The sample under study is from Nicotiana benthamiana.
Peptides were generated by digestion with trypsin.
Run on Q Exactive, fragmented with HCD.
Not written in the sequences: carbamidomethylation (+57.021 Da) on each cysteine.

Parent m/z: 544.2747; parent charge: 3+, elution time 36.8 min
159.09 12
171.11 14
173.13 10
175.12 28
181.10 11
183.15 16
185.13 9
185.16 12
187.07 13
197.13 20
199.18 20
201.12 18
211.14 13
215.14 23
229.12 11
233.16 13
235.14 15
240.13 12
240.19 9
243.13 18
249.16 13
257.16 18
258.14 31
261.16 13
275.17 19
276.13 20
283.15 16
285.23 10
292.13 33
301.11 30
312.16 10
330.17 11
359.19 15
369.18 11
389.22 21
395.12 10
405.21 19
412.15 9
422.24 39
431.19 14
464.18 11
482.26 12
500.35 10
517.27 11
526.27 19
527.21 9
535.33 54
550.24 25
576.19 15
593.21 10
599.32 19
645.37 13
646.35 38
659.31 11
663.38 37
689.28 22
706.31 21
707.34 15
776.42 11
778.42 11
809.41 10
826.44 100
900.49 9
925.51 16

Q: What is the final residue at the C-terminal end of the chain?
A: Lysine, written K.

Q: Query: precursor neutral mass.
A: 1629.802 Da. Working: subtract the proton mass 1.00728 from the m/z, then multiply by 3.

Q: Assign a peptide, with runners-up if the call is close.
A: IENGEYVYQLFQK
Posterior probability: 0.99

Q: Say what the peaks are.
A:
m/z 215.14: a2
m/z 243.13: b2
m/z 257.16: y2-H2O
m/z 258.14: y2-NH3
m/z 275.17: y2
m/z 301.11: int ENG
m/z 389.22: int QLF
m/z 405.21: y3-NH3
m/z 422.24: y3
m/z 464.18: int NGEY
m/z 517.27: int QLFQ
m/z 535.33: y4
m/z 646.35: y5-NH3
m/z 663.38: y5
m/z 689.28: b6-NH3
m/z 706.31: b6
m/z 809.41: y6-NH3
m/z 826.44: y6
m/z 925.51: y7

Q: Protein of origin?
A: Eukaryotic translation initiation factor 2A (LOC104214969, A0A1U7VMD0, Nicotiana sylvestris), residues 113 to 125 (not unique: other genes encoding it, 4).